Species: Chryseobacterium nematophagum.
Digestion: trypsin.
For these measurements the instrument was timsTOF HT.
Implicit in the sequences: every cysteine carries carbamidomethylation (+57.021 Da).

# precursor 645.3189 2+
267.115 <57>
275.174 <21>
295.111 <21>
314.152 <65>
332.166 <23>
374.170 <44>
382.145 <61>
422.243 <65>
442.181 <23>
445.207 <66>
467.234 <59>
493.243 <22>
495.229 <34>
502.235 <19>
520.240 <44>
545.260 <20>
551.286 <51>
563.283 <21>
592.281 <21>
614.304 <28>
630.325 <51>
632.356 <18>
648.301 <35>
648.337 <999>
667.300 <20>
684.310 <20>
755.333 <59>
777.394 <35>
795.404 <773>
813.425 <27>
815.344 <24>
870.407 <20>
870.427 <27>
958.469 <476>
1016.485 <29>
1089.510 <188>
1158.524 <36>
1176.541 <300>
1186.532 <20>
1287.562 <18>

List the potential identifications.
ISMYFPEFAGK [near certain]

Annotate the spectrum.
267.115 = internal MY-CO, 275.174 = y3, 295.111 = internal MY, 314.152 = b3-H2O, 332.166 = b3, 374.170 = internal FPE, 382.145 = internal SMY, 422.243 = y4, 442.181 = internal MYF, 445.207 = internal PEFA, 467.234 = a4, 495.229 = b4, 502.235 = internal PEFAG, 545.260 = y9++, 551.286 = y5, 630.325 = y6-H2O, 648.337 = y6, 777.394 = y7-H2O, 795.404 = y7, 958.469 = y8, 1089.510 = y9, 1158.524 = y10-H2O, 1176.541 = y10

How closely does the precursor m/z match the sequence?
The calculated m/z equals 645.3154; accordingly, the error equals +5.5 ppm.

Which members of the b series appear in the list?
b3 and b4.